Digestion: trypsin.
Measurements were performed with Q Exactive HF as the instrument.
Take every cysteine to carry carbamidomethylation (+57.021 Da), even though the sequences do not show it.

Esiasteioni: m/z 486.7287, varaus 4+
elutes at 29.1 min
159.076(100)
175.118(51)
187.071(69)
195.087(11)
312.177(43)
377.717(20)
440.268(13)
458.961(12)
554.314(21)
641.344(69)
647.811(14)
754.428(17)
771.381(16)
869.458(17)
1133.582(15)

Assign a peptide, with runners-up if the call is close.
GESGGQTGHTYDISNKHR [firm, 99%]

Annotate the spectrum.
- 175.118: y1
- 312.177: y2
- 440.268: y3
- 554.314: y4
- 641.344: y5
- 754.428: y6
- 377.717: y6(2+)
- 869.458: y7
- 1133.582: y9
- 187.071: b2
- 159.076: a2
- 195.087: internal GH

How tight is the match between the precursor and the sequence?
Calculated m/z 486.7293 implies an error of -1.3 ppm.